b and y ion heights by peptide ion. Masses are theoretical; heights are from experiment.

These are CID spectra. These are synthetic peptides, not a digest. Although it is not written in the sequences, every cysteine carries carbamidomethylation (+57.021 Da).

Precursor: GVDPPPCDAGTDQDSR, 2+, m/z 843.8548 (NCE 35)
	262.151; 10 "y2"
	505.237; 10 "y4"
	611.244; 20 "y11 2+"
	659.770; 80 "y12 2+"
	708.296; 1000 "y13 2+"
	765.810; 170 "y14 2+"
	778.333; 20 "y7"
	849.370; 10 "y8"
	1221.480; 20 "y11"
	1318.533; 20 "y12"

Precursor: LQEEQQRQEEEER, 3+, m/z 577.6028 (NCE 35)
	242.150; 80 "b2"
	304.162; 20 "y2"
	371.193; 20 "b3"
	488.228; 40 "y7 2+"
	520.760; 10 "b8 2+"
	552.257; 30 "y8 2+"
	562.247; 30 "y4"
	616.287; 50 "y9 2+"
	680.808; 120 "y10 2+"
	691.289; 10 "y5"
	714.323; 20 "b11 2+"
	745.329; 1000 "y11 2+"
	809.359; 80 "y12 2+"
	819.348; 10 "y6"

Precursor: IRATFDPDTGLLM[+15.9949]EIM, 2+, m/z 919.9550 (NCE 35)
	270.192; 10 "b2"
	392.185; 10 "y3"
	442.277; 20 "b4"
	539.220; 50 "y4"
	589.346; 80 "b5"
	650.848; 20 "b12 2+"
	652.304; 40 "y5"
	704.373; 660 "b6"
	724.366; 80 "b13 2+"
	765.388; 10 "y6"
	788.887; 600 "b14 2+"
	801.425; 30 "b7"
	822.410; 100 "y7"
	845.429; 1000 "b15 2+"
	1017.500; 70 "b9"
	1074.521; 30 "b10"
	1135.537; 400 "y10"
	1187.605; 130 "b11"
	1250.564; 60 "y11"
	1300.690; 200 "b12"
	1397.633; 10 "y12"
	1447.725; 70 "b13"
	1569.718; 20 "y14"
	1576.768; 30 "b14"

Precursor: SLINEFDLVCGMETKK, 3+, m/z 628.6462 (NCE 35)
	201.123; 59 "b2"
	314.207; 29 "b3"
	557.293; 29 "b5"
	590.789; 29 "y10 2+"
	664.323; 103 "y11 2+"
	728.844; 74 "y12 2+"
	785.866; 500 "y13 2+"
	842.408; 1000 "y14 2+"

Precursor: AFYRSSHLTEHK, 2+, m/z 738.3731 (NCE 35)
	284.172; 174 "y2"
	413.214; 43 "y3"
	481.746; 43 "b8 2+"
	514.262; 174 "y4"
	532.270; 29 "b9 2+"
	538.277; 72 "b4"
	547.789; 29 "y9 2+"
	596.791; 217 "b10 2+"
	625.309; 29 "b5"
	627.346; 101 "y5"
	629.320; 72 "y10 2+"
	665.320; 812 "b11 2+"
	702.855; 43 "y11 2+"
	712.341; 116 "b6"
	764.405; 43 "y6"
	849.400; 203 "b7"
	851.437; 29 "y7"
	938.469; 72 "y8"
	962.484; 362 "b8"
	1063.532; 159 "b9"
	1192.575; 1000 "b10"
	1329.633; 101 "b11"

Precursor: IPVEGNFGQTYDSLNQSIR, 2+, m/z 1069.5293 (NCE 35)
	375.235; 36 "y3"
	439.255; 55 "b4"
	496.277; 55 "b5"
	503.294; 146 "y4"
	598.799; 55 "y10 2+"
	610.320; 36 "b6"
	617.337; 273 "y5"
	730.421; 164 "y6"
	757.388; 127 "b7"
	764.873; 55 "y13 2+"
	814.409; 36 "b8"
	817.453; 836 "y7"
	914.927; 255 "y16 2+"
	932.480; 527 "y8"
	942.468; 164 "b9"
	964.461; 36 "y17 2+"
	1012.987; 873 "y18 2+"
	1043.516; 109 "b10"
	1095.543; 418 "y9"
	1196.591; 709 "y10"
	1206.579; 73 "b11"
	1321.606; 382 "b12"
	1324.649; 164 "y11"
	1381.671; 1000 "y12"
	1408.638; 109 "b13"
	1521.722; 109 "b14"
	1528.739; 418 "y13"
	1635.765; 36 "b15"
	1642.782; 182 "y14"
	1699.803; 382 "y15"
	1763.823; 73 "b16"
	1828.846; 236 "y16"
	1850.856; 36 "b17"
	1927.914; 127 "y17"
	1963.940; 109 "b18"

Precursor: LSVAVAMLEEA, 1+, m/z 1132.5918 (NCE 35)
	470.297; 20 "b5"
	541.334; 370 "b6"
	592.265; 40 "y5"
	663.302; 90 "y6"
	672.375; 160 "b7"
	762.370; 50 "y7"
	785.459; 210 "b8"
	833.407; 40 "y8"
	914.502; 450 "b9"
	932.476; 20 "y9"
	1043.544; 1000 "b10"

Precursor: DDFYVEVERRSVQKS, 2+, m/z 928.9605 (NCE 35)
	378.130; 30 "b3"
	430.757; 30 "y7 2+"
	541.193; 20 "b4"
	544.812; 50 "y9 2+"
	548.304; 10 "y5"
	640.261; 20 "b5"
	655.312; 10 "b10 2+"
	698.828; 20 "b11 2+"
	704.405; 30 "y6"
	740.399; 30 "y12 2+"
	769.304; 20 "b6"
	812.392; 40 "b13 2+"
	813.934; 890 "y13 2+"
	860.506; 150 "y7"
	868.372; 50 "b7"
	871.447; 270 "y14 2+"
	876.439; 1000 "b14 2+"
	997.415; 20 "b8"
	1153.516; 20 "b9"

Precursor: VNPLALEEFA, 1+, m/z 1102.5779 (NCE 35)
	495.209; 20 "y4"
	608.293; 90 "y5"
	679.330; 10 "y6"
	737.419; 130 "b7"
	866.462; 450 "b8"
	889.467; 220 "y8"
	1013.530; 1000 "b9"

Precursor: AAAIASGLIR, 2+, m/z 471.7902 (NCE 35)
	143.081; 40 "b2"
	175.119; 170 "y1"
	214.119; 220 "b3"
	288.203; 150 "y2"
	308.692; 10 "y6 2+"
	327.203; 350 "b4"
	365.235; 40 "y7 2+"
	398.240; 330 "b5"
	401.287; 350 "y3"
	436.272; 70 "y9 2+"
	458.309; 320 "y4"
	485.272; 140 "b6"
	542.293; 60 "b7"
	545.341; 500 "y5"
	616.378; 1000 "y6"
	655.377; 100 "b8"
	729.462; 200 "y7"
	768.461; 120 "b9"
	800.499; 160 "y8"

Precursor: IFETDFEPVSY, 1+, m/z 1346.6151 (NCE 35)
	465.234; 140 "y4"
	594.277; 70 "y5"
	606.277; 90 "b5"
	741.345; 40 "y6"
	753.345; 90 "b6"
	856.372; 20 "y7"
	882.388; 1000 "b7"
	957.420; 60 "y8"
	979.441; 40 "b8"
	1078.509; 580 "b9"
	1086.463; 100 "y9"
	1165.541; 630 "b10"